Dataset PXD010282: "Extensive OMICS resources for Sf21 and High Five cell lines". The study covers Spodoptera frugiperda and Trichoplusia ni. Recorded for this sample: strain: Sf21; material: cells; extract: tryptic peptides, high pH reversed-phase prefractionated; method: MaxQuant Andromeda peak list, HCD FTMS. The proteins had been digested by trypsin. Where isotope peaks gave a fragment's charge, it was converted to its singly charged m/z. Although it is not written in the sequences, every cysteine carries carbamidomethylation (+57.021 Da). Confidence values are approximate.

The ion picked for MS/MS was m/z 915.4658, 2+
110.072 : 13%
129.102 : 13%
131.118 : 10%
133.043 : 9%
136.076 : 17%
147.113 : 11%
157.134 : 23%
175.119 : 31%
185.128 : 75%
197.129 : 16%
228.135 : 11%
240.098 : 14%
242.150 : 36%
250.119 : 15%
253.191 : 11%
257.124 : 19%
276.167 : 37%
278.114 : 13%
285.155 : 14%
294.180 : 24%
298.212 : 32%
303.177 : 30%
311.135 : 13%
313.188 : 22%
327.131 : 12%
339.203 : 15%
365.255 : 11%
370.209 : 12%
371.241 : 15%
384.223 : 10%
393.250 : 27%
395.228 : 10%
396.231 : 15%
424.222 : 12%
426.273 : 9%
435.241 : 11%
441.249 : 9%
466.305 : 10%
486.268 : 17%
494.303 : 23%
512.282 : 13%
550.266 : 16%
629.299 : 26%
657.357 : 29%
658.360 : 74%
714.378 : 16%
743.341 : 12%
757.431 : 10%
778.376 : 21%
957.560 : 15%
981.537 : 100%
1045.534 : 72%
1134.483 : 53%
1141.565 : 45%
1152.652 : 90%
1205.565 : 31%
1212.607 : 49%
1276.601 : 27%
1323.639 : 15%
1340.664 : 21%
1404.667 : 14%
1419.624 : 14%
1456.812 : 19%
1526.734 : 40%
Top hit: IALQQACPAVLDDM[+15.9949]LR
Match probability: 99%
Alternatives: none in contention
Chemical formula: C77H132N22O25S2; Theoretical neutral mass: 1828.9175 Da; Precursor error: -0.3 ppm; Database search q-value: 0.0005; Neutral mass: 1828.917 Da; Order not fixed by the main ion series: I1-A2, P8-V10, L11-D12, M14-L15
Peak annotations:
110.072 : 13% = ?
129.102 : 13% = ?
131.118 : 10% = ?
133.043 : 9% = imm C(cam)
136.076 : 17% = ?
147.113 : 11% = ?
157.134 : 23% = a2
175.119 : 31% = y1
185.128 : 75% = b2
197.129 : 16% = ?
228.135 : 11% = ?
240.098 : 14% = ?
242.150 : 36% = ?
250.119 : 15% = ?
253.191 : 11% = ?
257.124 : 19% = ?
276.167 : 37% = ?
278.114 : 13% = ?
285.155 : 14% = ?
294.180 : 24% = ?
298.212 : 32% = b3
303.177 : 30% = ?
311.135 : 13% = ?
313.188 : 22% = internal ALQ
327.131 : 12% = ?
339.203 : 15% = ?
365.255 : 11% = ?
370.209 : 12% = internal LQQ
371.241 : 15% = y3-CH4SO
384.223 : 10% = ?
393.250 : 27% = ?
395.228 : 10% = ?
396.231 : 15% = ?
424.222 : 12% = ?
426.273 : 9% = b4
435.241 : 11% = y3
441.249 : 9% = internal ALQQ
466.305 : 10% = ?
486.268 : 17% = y4-CH4SO
494.303 : 23% = ?
512.282 : 13% = ?
550.266 : 16% = y4
629.299 : 26% = ?
657.357 : 29% = ?
658.360 : 74% = ?
714.378 : 16% = y6-CH4SO
743.341 : 12% = ?
757.431 : 10% = ?
778.376 : 21% = y6
957.560 : 15% = ?
981.537 : 100% = y9-CH4SO
1045.534 : 72% = y9
1134.483 : 53% = ?
1141.565 : 45% = y10-CH4SO
1152.652 : 90% = ?
1205.565 : 31% = y10
1212.607 : 49% = y11-CH4SO
1276.601 : 27% = y11
1323.639 : 15% = ?
1340.664 : 21% = y12-CH4SO
1404.667 : 14% = y12
1419.624 : 14% = ?
1456.812 : 19% = ?
1526.734 : 40% = ?